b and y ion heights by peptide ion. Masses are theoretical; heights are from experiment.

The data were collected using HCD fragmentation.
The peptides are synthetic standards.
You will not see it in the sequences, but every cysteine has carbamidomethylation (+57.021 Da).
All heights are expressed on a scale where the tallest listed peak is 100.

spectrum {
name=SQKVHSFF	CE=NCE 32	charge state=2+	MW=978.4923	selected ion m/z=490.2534
166.086: 89 y1
216.098: 90 b2
290.664: 18 b5^2
313.155: 49 y2
334.180: 48 b6^2
344.193: 5 b3
382.708: 5 y6^2
407.714: 26 b7^2
443.261: 29 b4
446.737: 26 y7^2
537.246: 53 y4
580.320: 40 b5
636.314: 24 y5
667.352: 43 b6
764.409: 100 y6
814.421: 20 b7
}

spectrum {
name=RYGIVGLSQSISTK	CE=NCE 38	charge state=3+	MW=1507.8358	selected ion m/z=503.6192
147.113: 14 y1
224.642: 1 y4^2
248.160: 13 y2
295.176: 2 b5^2
320.172: 1 b2
323.687: 2 b6^2
335.193: 36 y3
375.703: 1 y7^2
377.193: 16 b3
423.745: 1 b8^2
448.277: 10 y4
490.277: 74 b4
535.309: 31 y5
589.346: 16 b5
646.367: 100 b6
663.367: 10 y6
750.399: 33 y7
759.451: 12 b7
846.483: 3 b8
863.483: 2 y8
920.505: 7 y9
1061.574: 1 b10
}

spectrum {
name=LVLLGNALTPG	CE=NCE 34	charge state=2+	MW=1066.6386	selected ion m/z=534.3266
173.092: 100 y2
213.160: 16 b2
274.140: 7 y3
326.244: 9 b3
610.392: 2 b6
681.429: 4 b7
}